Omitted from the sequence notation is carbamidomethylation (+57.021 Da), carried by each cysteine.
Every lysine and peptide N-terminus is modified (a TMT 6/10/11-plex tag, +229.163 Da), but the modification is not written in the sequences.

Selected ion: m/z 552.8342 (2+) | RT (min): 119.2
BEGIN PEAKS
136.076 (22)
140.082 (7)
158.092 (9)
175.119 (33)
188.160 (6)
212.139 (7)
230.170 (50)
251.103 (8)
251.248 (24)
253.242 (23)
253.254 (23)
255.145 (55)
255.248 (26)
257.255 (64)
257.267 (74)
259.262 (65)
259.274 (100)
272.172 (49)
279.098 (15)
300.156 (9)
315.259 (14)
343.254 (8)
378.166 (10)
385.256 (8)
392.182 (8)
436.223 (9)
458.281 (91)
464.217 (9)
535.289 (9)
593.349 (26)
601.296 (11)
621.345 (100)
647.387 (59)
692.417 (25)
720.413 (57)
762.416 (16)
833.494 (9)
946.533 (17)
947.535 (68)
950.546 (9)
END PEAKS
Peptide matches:
1. LDYVIPR: 0.99
Modifications: only the fixed ones | Formula: C49[13C]4H86N11[15N]O13 | Mass error: -0.3 ppm | Matched intensity: 54% | Cleavages seen: 6 of 6 | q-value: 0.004 | Cleavage: one end was not made by the enzyme | Residues the ladder does not order: none
Interpreted peaks: immonium Y 136.08 | y1-NH3 158.09 | y1 175.12 | whole tag 230.17 | int. DY-CO 251.10 | y2-NH3 255.15 | y2 272.17 | int. DY 279.10 | a1 315.26 | b1 343.25 | int. DYV 378.17 | y3 385.26 | b2 458.28 | a3 593.35 | b3 621.35 | y5 647.39 | a4 692.42 | b4 720.41 | y6 762.42 | b5 833.49

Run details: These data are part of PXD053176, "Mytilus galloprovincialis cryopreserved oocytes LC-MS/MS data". Source organism: Mytilus galloprovincialis. Recorded for this sample: material: oocytes; multiplexed conditions: seawater control, DMSO 1.5 M, ethylene glycol 1.5 M, each cryoprotectant with flash freezing or monitored slow freezing; fraction: 5. Digestion was done with trypsin. Spectra from LTQ Orbitrap Elite.